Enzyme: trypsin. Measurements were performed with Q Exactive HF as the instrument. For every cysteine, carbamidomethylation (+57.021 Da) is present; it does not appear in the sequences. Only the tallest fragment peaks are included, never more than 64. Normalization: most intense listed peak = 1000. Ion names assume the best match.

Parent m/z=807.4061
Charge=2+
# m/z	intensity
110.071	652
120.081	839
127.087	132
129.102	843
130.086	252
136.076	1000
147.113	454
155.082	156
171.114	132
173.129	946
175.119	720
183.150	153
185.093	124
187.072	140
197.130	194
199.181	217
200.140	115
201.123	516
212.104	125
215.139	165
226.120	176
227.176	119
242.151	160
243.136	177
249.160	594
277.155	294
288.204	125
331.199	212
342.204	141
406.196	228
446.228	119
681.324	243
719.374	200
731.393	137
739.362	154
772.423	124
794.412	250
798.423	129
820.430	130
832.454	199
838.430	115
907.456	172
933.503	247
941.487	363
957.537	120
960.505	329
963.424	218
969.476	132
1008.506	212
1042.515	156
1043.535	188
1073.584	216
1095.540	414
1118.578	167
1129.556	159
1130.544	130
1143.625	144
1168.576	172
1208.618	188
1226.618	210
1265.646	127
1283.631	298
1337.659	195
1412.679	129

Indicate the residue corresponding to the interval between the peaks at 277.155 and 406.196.
The spacing of 129.041 matches glutamate (E), whose residue mass is 129.043.

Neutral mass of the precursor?
First m/z − 1.00728, then × 2: 1612.798 Da.

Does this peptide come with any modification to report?
No modifications to list.

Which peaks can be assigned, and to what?
147.11	y1+ +K
820.43	y8+
907.46	y9+ +S
1008.51	y10+ +T
1095.54	y11+ +S
1208.62	y12+ +L
1337.66	y13+ +E
277.16	b2+ +YI
406.20	b3+ +E
129.10	y1-H2O+
130.09	y1-NH3+
249.16	a2+
212.10	int GGP
120.08	imm. F
136.08	imm. Y

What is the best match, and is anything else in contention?
YIELSTSDSGGPIFK, 0.99

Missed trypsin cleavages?
Zero.